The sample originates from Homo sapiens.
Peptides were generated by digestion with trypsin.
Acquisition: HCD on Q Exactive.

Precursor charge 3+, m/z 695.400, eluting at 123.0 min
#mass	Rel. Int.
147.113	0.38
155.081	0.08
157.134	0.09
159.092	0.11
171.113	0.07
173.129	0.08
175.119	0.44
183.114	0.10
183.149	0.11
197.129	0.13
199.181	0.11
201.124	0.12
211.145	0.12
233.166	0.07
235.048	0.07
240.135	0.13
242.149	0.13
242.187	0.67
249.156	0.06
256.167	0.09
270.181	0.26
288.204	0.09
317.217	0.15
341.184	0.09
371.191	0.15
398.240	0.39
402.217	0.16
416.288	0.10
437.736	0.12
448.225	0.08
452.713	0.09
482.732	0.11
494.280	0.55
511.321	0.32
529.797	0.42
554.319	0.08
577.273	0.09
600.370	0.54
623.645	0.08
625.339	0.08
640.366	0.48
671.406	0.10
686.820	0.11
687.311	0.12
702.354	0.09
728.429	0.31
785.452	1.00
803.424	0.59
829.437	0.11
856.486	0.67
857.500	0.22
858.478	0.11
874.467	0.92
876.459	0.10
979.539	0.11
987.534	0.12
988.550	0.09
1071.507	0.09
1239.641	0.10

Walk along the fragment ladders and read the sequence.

Precursor record: m/z 695.400 | charge 3+ | neutral mass 2083.178 Da.

y ions in order from the C-terminus, measured from water plus a proton (19.018):
y1 147.113: +128.095 = K
y3 317.217: +170.104 = a mass that would fit A + V, or G + L/I
y4 416.288: +99.071 = V
y6 600.370: +184.082 = a mass that would fit P + S
y7 671.406: +71.036 = A
y8 728.429: +57.023 = G
y9 785.452: +57.023 = G
y10 856.486: +71.034 = A
Step from the last y ion to MH+: 1227.70 = a stretch that the mass alone does not identify

b series, N-terminal residue first, counted from a proton (1.007):
b1 171.113: +170.106 = L/I with the terminal +57.02
b2 270.181: +99.068 = V
b3 398.240: +128.059 = Q
b4 511.321: +113.081 = L/I
b5 640.366: +129.045 = E
b6 803.424: +163.058 = Y
b7 874.467: +71.043 = A
b8 987.534: +113.067 = L/I

The complement of y 856.486 lies 241.17 from b 987.534: a mass that would fit K + L/I

The steps fix [+57.0215]-LVQLEYAL<gap 241.17>AGGA<gap 184.082>V<gap 170.104>K, where a mass stands for residues that they leave open. L = Leu or Ile.

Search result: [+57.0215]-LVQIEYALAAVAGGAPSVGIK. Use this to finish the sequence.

AAV weighs 241.143, for the gap of 241.17.
PS weighs 184.085, for the gap of 184.082.
GI weighs 170.106, for the gap of 170.104.
Calculated mass 2083.168 Da; observed 2083.178 Da.

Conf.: 90%
Ion assignments: 147.113 = y1; 171.113 = b1; 242.149 = QI internal; 242.187 = a2; 256.167 = ALA internal; 270.181 = b2; 317.217 = y3; 341.184 = PSVG internal; 371.191 = QIE internal; 398.240 = b3; 416.288 = y4; 511.321 = b4; 600.370 = y6; 640.366 = b5; 671.406 = y7; 728.429 = y8; 785.452 = y9; 803.424 = b6; 856.486 = y10; 874.467 = b7; 987.534 = b8